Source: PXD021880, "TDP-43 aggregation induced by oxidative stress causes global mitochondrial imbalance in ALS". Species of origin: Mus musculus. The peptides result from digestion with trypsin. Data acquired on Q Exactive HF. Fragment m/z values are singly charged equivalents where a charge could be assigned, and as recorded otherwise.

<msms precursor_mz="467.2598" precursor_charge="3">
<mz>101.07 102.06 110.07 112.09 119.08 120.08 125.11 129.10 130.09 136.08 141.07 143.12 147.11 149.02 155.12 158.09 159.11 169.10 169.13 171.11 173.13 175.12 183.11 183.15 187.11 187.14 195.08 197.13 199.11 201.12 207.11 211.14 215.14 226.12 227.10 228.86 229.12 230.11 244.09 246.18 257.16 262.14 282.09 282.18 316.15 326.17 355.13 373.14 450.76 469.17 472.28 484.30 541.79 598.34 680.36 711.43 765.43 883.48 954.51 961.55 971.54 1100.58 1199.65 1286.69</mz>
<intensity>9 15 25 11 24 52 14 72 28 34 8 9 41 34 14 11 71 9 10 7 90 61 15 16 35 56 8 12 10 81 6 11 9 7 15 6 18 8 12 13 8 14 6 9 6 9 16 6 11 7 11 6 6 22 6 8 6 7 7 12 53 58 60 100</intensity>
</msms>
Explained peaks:
175.12 → y1+ +R
450.76 → y7++
971.54 → y8+ +A
1100.58 → y9+ +E
1199.65 → y10+ +V
1286.69 → y11+ +S
201.12 → b2+ +LS
158.09 → y1-NH3+
484.30 → y4-NH3+
598.34 → y5-NH3+
711.43 → y6-NH3+
883.48 → y7-NH3+
954.51 → y8-NH3+
541.79 → y9-H2O++
183.11 → b2-H2O+
282.18 → b3-H2O+
173.13 → a2+
143.12 → int. GL-CO
159.11 → int. SV-CO
169.10 → int. SV-H2O
171.11 → int. GL
187.11 → int. SV
229.12 → int. VE
244.09 → int. AD[Carbamidomethyl]
316.15 → int. SVE
355.13 → int. EAD[Carbamidomethyl]-H2O
373.14 → int. EAD[Carbamidomethyl]
102.06 → immonium E
112.09 → immonium R-NH3
Top hit: LSVEAD[Carbamidomethyl]INGLRR - 75% / something unlisted - 25%